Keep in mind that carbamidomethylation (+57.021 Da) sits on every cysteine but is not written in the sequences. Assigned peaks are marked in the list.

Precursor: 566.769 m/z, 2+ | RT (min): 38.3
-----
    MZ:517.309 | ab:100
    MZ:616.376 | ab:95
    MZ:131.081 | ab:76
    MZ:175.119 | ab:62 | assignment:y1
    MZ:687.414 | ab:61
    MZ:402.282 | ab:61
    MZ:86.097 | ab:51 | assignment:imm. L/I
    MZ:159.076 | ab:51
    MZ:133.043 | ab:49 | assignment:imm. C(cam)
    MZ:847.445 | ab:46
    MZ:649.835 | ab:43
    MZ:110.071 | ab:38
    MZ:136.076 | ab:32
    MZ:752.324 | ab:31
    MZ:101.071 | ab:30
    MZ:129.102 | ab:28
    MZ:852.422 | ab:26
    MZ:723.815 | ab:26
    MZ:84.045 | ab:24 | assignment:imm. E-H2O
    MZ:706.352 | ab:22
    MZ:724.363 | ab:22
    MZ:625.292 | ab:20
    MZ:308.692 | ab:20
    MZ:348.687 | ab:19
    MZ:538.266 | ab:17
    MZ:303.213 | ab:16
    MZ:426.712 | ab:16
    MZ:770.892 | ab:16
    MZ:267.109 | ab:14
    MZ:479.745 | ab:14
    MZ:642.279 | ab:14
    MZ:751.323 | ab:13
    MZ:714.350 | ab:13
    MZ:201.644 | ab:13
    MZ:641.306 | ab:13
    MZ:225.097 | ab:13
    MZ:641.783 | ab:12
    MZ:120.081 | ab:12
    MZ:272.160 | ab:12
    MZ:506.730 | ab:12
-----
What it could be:
* TPEEVICER, 60%
Measured neutral mass: 1131.523 Da
Probable second peptide in the scan: SALEHSVQCAVDVKR, 3+, precursor 566.96. Ions: b2 159.076, b3 272.160, y2 303.213, y3 402.282, y4 517.309, y5 616.376, b6 625.292, y6 687.414, b7 724.363, y7 847.445, b8 852.422

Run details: The sample comes from Mus musculus. Sample conditions: strain: C57BL/6; material: jejunum enterocytes. Digestion protease: trypsin. For these spectra the fragmentation method was HCD.